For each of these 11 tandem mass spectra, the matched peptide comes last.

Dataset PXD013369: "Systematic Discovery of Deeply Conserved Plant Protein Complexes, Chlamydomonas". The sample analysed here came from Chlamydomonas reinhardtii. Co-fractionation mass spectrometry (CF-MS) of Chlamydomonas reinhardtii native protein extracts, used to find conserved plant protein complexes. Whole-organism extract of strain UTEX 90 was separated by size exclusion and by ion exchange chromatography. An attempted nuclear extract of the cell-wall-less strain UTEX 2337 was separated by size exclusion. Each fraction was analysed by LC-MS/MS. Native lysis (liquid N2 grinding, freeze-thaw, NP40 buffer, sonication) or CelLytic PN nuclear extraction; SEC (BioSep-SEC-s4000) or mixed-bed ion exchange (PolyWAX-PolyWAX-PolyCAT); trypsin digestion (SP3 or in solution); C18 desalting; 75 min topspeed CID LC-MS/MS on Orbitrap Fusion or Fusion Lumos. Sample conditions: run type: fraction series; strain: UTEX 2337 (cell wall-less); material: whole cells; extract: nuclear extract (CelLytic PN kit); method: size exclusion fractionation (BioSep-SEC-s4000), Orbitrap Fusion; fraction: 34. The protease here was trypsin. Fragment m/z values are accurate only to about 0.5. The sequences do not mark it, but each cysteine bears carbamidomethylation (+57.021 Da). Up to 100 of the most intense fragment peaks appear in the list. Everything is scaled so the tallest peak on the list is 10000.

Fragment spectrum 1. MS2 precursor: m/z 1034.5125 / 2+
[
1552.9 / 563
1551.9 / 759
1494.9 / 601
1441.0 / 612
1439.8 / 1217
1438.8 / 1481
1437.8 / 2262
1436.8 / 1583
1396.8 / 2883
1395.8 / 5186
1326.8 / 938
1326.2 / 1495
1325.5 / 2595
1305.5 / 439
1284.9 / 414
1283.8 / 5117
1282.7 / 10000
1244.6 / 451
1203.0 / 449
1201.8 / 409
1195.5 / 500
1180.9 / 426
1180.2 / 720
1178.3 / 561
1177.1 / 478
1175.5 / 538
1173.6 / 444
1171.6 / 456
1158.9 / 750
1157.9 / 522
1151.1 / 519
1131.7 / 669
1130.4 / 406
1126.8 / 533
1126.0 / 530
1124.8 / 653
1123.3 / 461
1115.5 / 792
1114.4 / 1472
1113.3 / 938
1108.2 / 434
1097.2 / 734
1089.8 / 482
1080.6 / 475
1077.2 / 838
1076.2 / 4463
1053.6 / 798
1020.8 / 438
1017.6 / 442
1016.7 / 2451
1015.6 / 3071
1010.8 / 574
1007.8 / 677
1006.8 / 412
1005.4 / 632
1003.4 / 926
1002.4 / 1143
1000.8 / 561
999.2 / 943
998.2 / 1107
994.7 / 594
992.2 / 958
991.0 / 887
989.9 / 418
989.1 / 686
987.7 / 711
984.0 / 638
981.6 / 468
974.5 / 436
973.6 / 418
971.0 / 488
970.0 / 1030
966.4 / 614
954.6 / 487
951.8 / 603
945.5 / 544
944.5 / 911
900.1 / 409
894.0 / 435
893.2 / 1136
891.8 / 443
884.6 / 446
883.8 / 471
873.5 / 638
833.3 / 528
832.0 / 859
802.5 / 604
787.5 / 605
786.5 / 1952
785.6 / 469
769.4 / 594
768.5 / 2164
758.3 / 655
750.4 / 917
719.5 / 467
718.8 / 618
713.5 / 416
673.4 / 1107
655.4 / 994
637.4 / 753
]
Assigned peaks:
655.4 b8-H2O+ or y5-H2O+
673.4 y5+ or b8+
768.5 b9-H2O+
769.4 b9-H2O+ isotope
786.5 b9+
787.5 b9+ isotope
802.5 y6+
873.5 y7+
944.5 y8+
945.5 y8+ isotope
954.6 b11+
1015.6 y9+
1016.7 y9+ isotope
1053.6 b12+
1282.7 y12+
1283.8 y12+ isotope
1395.8 y13+
1396.8 y13+ isotope
1494.9 y14+
1551.9 y15+
1552.9 y15+ isotope
Putative IDs:
* GAGETTGVLPAVAAAETYAYR: confident
Intensity explained: 41% | Protein match: TRAM domain-containing protein (CHLRE_12g501100v5, A0A2K3D379)

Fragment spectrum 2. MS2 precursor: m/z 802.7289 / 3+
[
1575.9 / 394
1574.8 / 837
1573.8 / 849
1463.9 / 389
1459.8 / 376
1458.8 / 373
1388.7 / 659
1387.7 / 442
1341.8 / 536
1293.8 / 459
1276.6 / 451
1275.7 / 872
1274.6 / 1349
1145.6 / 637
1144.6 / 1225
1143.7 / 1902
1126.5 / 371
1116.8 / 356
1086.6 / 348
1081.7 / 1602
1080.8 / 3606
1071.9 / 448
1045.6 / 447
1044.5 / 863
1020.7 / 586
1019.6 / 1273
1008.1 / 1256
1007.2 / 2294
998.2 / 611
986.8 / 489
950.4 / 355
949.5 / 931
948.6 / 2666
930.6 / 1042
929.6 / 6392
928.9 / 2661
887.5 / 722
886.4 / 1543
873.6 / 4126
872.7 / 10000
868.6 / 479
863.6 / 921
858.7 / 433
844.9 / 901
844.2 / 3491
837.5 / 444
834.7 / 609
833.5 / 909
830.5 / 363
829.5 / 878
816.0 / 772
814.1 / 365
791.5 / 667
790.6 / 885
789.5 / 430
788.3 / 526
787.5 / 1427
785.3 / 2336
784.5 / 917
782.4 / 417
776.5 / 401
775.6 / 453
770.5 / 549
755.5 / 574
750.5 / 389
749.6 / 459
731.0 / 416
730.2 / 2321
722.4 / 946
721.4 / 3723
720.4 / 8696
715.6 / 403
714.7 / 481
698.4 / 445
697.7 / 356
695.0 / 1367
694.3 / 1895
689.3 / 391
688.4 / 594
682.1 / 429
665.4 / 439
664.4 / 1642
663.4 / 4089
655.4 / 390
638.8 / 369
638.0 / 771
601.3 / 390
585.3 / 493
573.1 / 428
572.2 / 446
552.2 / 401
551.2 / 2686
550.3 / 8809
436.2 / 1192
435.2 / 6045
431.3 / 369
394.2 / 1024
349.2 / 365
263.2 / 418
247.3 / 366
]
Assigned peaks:
247.3 b2+
394.2 b3+
435.2 y3+
436.2 y3+ isotope
550.3 y4+
551.2 y4+ isotope
638.0 b11++
663.4 y5+
664.4 y5+ isotope
682.1 y12++
694.3 b12++
720.4 y6+
721.4 y6+ isotope
730.2 b13++
755.5 b6+
787.5 b14++
833.5 y7+
834.7 y7+ isotope
844.2 b15++
863.6 b16-H2O++
872.7 b16++
886.4 b7+
887.5 b7+ isotope
928.9 b17++
948.6 y8+
949.5 y8+ isotope
1007.2 y18++
1019.6 y9+
1020.7 y9+ isotope
1044.5 b9+
1045.6 b9+ isotope
1080.8 y19++
1143.7 b10+
1144.6 b10+ isotope
1274.6 b11+
1275.7 b11+ isotope
1387.7 b12+
1458.8 b13+
1459.8 b13+ isotope
1573.8 b14+
1574.8 b14+ isotope
Putative IDs:
* VFFPYTMSAVMLADLGLDPYR: confident
Intensity explained: 67% | Protein match: Uncharacterized protein (CHLRE_16g695050v5, A0A2K3CS97)

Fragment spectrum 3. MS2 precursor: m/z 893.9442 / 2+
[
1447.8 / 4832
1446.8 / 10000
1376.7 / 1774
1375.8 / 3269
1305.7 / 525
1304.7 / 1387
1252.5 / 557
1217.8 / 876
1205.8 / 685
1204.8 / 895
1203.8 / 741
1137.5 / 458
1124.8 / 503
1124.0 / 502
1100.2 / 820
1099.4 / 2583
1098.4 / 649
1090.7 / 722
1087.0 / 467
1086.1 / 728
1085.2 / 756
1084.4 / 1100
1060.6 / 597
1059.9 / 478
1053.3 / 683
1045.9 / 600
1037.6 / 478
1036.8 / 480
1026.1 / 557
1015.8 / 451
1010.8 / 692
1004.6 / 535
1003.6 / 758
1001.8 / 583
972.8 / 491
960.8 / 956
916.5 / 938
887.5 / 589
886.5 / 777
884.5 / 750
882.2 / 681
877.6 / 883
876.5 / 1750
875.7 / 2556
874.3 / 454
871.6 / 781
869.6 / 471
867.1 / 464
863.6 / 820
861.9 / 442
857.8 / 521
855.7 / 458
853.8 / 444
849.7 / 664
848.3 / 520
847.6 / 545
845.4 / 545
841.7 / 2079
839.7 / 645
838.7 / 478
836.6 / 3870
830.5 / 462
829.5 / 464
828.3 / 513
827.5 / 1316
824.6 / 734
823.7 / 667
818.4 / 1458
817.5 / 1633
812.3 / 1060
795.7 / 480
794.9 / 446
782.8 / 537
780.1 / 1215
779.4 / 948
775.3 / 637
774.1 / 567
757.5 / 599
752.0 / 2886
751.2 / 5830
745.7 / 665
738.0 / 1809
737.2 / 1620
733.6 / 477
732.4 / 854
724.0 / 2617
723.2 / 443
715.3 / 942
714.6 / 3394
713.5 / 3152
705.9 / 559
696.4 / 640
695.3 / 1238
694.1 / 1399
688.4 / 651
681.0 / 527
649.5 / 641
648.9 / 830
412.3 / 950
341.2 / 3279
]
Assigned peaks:
341.2 y3+
412.3 y4+
724.0 b15++
817.5 b8+
836.6 b17++
871.6 y9+
916.5 b9+
1003.6 b10+
1004.6 b10+ isotope
1090.7 b11+
1304.7 b13+
1305.7 b13+ isotope
1375.8 b14+
1376.7 b14+ isotope
1446.8 b15+
1447.8 b15+ isotope
Putative IDs:
* RSSAAQTDVSSTLAAPQP: confident
Intensity explained: 33% | Protein match: Uncharacterized protein (CHLRE_02g077401v5, A0A2K3E099)

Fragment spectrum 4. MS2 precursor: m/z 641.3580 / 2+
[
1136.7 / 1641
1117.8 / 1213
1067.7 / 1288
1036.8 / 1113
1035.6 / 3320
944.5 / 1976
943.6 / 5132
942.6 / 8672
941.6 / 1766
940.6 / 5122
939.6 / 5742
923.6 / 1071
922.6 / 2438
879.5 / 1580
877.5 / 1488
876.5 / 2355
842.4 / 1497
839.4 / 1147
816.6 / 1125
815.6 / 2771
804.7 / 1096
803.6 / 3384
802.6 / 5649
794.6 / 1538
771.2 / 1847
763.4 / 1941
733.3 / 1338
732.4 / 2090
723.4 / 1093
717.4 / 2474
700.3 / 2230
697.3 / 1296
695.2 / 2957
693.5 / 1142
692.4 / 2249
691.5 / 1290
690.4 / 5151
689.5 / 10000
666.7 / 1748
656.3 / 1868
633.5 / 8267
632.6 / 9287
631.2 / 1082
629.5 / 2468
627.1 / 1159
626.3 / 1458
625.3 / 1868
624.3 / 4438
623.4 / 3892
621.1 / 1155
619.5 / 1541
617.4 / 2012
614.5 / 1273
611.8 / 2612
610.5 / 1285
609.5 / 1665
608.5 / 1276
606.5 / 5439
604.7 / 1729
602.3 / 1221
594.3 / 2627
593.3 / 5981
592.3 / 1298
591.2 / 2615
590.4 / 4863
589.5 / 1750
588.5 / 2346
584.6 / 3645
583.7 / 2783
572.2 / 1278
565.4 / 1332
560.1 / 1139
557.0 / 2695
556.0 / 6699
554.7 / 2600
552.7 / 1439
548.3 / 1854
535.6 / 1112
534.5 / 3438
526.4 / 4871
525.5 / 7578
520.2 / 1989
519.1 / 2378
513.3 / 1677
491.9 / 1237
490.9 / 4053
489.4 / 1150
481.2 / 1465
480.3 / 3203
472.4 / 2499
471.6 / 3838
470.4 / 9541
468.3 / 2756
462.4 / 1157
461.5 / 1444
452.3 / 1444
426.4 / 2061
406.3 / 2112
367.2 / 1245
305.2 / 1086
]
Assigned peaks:
305.2 y3+
406.3 y4+
470.4 y9++
480.3 b4+
534.5 y10++
565.4 a5+
590.4 y6+
593.3 b5+
594.3 b5+ isotope
632.6 parent-H2O++
689.5 y7+
690.4 y7+ isotope
692.4 b6+
693.5 b6+ isotope
763.4 b7+
802.6 y8+
803.6 y8+ isotope
876.5 b8+
877.5 b8+ isotope
922.6 y9-NH3+
923.6 y9-NH3+ isotope
939.6 y9+
1067.7 y10+
Putative IDs:
* DVQHIVAITSAK: confident
Intensity explained: 32% | Protein match: Uncharacterized protein (CHLRE_10g427050v5, A0A2K3D9L0)

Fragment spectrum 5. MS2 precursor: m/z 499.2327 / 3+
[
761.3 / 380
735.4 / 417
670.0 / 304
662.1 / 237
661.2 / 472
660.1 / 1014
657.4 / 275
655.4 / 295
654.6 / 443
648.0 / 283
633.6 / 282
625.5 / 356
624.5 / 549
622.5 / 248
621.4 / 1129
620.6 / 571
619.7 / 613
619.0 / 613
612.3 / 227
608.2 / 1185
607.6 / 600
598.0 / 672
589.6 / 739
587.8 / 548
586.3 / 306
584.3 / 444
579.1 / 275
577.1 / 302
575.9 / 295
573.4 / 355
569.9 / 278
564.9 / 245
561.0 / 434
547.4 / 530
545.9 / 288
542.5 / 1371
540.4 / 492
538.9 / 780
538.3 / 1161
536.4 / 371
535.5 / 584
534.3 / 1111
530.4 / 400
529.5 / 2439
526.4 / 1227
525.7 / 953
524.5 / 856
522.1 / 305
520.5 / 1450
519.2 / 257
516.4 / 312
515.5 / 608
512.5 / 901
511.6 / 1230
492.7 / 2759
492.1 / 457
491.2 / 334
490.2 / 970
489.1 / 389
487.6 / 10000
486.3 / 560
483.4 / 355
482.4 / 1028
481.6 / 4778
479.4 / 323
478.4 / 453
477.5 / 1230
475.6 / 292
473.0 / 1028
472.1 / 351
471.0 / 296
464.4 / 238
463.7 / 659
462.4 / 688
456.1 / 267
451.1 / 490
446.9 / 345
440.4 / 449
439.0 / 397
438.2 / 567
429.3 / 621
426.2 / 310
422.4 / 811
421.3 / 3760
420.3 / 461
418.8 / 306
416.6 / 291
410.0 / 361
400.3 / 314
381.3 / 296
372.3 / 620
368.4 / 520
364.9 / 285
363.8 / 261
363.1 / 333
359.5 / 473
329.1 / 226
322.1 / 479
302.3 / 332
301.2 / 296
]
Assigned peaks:
301.2 b2+
421.3 y3+
422.4 y3+ isotope
481.6 b10++
526.4 y10++
529.5 b11-H2O++
534.3 y4+
538.3 b11++
621.4 y5+
622.5 y5+ isotope
660.1 b7+
661.2 b7+ isotope
735.4 y6+
761.3 b8+
Putative IDs:
* YHSGGASTNSIVM(ox)R: confident
Intensity explained: 26%

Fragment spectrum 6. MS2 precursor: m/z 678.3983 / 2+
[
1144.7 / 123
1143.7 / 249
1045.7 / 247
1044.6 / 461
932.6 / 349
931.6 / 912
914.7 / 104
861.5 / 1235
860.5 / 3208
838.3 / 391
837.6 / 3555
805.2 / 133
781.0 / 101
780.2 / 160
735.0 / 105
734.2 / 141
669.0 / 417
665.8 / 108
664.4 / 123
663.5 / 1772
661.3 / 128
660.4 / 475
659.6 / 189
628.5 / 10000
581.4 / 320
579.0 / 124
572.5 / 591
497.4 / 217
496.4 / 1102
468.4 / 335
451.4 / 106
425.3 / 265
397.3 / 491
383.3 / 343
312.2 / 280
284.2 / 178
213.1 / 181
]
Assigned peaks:
312.2 b3+
397.3 a4+
425.3 b4+
468.4 a5+
496.4 b5+
497.4 b5+ isotope
572.5 y11++
860.5 y8+
861.5 y8+ isotope
931.6 y9+
932.6 y9+ isotope
1044.6 y10+
1045.7 y10+ isotope
1143.7 y11+
1144.7 y11+ isotope
Putative IDs:
* LVVLAPTGDVMLK: probable
Intensity explained: 34% | Protein match: Nitric oxide synthase-interacting protein zinc-finger domain-containing protein (CHLRE_02g142086v5, A8JDK0)

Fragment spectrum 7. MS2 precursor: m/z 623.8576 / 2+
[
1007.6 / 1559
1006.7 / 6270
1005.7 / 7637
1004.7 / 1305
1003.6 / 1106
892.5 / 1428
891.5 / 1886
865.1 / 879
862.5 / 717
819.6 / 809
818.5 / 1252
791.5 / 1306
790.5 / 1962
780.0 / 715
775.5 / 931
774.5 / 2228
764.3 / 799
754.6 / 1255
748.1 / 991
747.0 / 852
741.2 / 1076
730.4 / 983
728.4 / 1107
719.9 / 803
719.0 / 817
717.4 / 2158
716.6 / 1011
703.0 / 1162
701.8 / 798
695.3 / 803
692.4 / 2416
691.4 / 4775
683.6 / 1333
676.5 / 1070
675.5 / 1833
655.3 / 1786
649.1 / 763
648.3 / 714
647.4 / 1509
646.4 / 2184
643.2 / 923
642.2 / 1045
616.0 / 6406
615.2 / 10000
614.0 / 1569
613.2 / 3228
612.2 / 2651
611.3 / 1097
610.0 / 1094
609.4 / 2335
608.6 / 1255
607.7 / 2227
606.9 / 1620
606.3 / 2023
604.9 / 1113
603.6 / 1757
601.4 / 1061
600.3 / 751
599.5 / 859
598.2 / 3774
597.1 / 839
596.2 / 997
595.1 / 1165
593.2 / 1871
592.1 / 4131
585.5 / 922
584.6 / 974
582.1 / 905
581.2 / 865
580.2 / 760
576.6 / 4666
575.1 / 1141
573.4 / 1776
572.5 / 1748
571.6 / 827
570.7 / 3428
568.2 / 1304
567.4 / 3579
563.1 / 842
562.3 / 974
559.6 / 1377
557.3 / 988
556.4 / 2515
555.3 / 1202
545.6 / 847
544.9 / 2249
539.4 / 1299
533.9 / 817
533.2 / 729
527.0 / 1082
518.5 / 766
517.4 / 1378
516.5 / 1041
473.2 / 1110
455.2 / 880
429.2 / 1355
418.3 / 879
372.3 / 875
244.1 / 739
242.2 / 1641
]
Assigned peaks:
242.2 b2+
244.1 y2+
372.3 y4+
429.2 y5+
539.4 b5-NH3+
556.4 b5+
557.3 b5+ isotope
567.4 y11++
615.2 parent-H2O++
691.4 y7+
692.4 y7+ isotope
790.5 y8+
818.5 b7+
819.6 b7+ isotope
891.5 y9+
1003.6 b10+
1005.7 y10+
Putative IDs:
* IKNTVVYGGAPK: confident
Intensity explained: 26% | Protein match: RNA helicase (CHLRE_01g028200v5, A0A2K3E6J3)

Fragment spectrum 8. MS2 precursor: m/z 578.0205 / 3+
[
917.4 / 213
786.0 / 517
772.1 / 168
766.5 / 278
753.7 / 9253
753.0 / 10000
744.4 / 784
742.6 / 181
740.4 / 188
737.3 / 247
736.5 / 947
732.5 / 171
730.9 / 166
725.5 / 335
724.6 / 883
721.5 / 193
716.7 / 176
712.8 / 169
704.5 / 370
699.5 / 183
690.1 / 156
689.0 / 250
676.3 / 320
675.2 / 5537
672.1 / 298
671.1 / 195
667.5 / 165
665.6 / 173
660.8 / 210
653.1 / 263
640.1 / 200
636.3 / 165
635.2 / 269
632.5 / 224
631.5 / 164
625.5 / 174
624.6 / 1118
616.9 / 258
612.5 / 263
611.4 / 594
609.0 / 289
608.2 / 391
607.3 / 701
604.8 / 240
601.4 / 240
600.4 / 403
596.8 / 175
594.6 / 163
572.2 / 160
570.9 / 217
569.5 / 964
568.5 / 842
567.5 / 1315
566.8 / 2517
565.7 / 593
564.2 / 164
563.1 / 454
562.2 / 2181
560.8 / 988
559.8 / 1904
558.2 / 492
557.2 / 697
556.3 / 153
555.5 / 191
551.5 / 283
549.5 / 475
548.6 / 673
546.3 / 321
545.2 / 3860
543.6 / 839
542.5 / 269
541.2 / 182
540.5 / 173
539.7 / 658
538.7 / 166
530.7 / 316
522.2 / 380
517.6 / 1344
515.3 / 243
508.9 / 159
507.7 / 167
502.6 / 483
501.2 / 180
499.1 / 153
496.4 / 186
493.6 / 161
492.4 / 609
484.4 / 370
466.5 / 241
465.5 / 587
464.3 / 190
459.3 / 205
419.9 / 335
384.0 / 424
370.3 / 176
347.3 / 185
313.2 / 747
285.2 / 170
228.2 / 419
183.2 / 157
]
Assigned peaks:
228.2 b2+
517.6 y9++
545.2 y15+++
566.8 y10++
600.4 b6+
624.6 y11++
675.2 y12++
724.6 y13++
753.0 y14++
766.5 y6+
Putative IDs:
* VKGVTDVPGLKPRPIR: confident
Intensity explained: 38% | Protein match: Uncharacterized protein (CHLRE_16g695050v5, A0A2K3CS97)

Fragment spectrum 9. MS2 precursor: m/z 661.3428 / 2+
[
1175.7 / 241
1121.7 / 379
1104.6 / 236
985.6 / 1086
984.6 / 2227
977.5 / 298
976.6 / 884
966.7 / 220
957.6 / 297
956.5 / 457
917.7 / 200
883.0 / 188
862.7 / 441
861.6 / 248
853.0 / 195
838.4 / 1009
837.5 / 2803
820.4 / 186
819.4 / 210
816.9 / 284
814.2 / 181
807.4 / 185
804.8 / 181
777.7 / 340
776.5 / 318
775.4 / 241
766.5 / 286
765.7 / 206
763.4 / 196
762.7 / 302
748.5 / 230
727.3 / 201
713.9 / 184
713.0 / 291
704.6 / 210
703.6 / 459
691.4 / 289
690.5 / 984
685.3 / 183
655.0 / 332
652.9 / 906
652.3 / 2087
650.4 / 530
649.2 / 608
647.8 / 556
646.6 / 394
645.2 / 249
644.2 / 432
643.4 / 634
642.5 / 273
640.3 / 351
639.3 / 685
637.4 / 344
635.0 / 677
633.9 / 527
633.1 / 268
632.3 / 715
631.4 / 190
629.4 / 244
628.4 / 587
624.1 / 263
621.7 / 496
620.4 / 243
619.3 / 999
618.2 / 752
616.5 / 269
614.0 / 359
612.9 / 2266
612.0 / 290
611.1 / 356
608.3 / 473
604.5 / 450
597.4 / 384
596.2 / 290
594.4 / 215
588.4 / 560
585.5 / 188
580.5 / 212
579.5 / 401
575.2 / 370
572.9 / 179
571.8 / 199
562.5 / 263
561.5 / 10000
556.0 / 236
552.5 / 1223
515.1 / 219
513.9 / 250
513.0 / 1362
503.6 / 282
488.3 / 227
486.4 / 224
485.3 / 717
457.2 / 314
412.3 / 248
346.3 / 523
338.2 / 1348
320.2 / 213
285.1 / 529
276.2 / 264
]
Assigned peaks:
320.2 b3-H2O+
338.2 b3+
346.3 y3+
485.3 b4+
486.4 b4+ isotope
552.5 y10-H2O++
561.5 y10++
619.3 y6+
620.4 y6+ isotope
632.3 b5+
633.1 b5+ isotope
652.3 parent-H2O++
690.5 y7+
691.4 y7+ isotope
837.5 y8+
838.4 y8+ isotope
976.6 b9+
977.5 b9+ isotope
984.6 y9+
985.6 y9+ isotope
1121.7 y10+
1175.7 b11+
Putative IDs:
* TVHFFASADKAK: confident
Intensity explained: 50%

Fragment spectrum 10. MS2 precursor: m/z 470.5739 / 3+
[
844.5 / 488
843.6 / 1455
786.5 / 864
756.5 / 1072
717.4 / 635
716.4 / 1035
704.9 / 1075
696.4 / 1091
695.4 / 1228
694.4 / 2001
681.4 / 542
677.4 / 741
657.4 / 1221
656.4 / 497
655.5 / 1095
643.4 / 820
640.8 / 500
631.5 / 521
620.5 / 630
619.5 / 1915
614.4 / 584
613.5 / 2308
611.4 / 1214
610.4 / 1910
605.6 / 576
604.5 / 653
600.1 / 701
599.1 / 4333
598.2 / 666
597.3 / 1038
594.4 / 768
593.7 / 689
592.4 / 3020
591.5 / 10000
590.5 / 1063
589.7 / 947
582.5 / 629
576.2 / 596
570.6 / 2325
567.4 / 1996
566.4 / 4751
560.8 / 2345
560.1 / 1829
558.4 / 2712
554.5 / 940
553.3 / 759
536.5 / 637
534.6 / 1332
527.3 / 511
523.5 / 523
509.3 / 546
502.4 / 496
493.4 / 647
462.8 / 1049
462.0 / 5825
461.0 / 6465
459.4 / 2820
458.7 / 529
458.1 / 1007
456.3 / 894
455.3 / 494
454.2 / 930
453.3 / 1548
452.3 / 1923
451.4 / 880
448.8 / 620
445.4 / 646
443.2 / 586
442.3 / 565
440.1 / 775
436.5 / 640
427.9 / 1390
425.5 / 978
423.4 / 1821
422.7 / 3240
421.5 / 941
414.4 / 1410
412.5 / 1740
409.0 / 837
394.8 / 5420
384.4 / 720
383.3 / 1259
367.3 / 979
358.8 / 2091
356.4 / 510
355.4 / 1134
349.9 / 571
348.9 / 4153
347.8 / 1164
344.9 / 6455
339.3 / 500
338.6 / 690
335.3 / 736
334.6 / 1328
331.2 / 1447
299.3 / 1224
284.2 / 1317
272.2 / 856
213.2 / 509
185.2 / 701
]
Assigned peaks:
185.2 b2+
347.8 y6++
358.8 b6++
422.7 b7++
451.4 b8++
456.3 b4+
509.3 y4+
553.3 b5+
566.4 y5+
567.4 y5+ isotope
613.5 y10++
694.4 y6+
716.4 b6+
Putative IDs:
* AIRDPYQGYQAK: probable
Intensity explained: 15% | Protein match: Snurportin-1 (CHLRE_16g666000v5, A0A2K3CTV5)

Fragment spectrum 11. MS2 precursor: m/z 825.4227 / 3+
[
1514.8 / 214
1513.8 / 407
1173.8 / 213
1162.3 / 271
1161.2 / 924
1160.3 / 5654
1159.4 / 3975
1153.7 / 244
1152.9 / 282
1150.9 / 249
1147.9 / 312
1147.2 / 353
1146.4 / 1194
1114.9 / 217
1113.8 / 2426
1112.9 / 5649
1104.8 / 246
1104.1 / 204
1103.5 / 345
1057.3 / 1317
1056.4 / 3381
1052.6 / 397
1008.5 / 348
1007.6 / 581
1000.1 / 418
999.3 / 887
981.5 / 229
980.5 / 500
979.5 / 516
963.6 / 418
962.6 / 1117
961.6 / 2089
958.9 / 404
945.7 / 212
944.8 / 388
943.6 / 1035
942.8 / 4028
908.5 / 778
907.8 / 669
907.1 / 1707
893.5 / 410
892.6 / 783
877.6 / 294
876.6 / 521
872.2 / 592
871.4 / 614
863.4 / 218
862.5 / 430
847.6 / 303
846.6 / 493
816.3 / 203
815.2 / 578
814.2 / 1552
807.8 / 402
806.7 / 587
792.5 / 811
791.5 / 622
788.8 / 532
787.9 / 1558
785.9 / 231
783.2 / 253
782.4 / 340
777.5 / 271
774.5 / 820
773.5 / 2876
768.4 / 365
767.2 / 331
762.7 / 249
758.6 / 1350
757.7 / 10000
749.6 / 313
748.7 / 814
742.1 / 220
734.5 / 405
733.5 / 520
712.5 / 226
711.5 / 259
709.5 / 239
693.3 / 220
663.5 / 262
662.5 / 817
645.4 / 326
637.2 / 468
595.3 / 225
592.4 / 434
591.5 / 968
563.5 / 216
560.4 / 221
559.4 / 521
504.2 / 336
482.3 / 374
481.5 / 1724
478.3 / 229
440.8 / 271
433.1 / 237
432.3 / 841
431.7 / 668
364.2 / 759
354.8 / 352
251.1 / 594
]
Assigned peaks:
251.1 b2+
364.2 b3+
478.3 b4+
481.5 b9++
559.4 y7+
560.4 y7+ isotope
591.5 b5+
592.4 b5+ isotope
595.3 y12++
662.5 b6+
663.5 b6+ isotope
733.5 b7+
748.7 y15-H2O++
757.7 y15++
777.5 y9-H2O+
787.9 y23+++
846.6 b8+
847.6 b8+ isotope
892.6 y10+
893.5 y10+ isotope
907.1 y18++
942.8 y19++
961.6 b9+
962.6 b9+ isotope
999.3 y20++
1052.6 y11+
1056.4 y21++
1112.9 y22++
1513.8 y15+
1514.8 y15+ isotope
Putative IDs:
* LHLNLAAIDPNLHCPHVGPSGGGK: confident
Intensity explained: 48% | Protein match: Uncharacterized protein (CHLRE_02g143367v5, A0A2K3E4J9)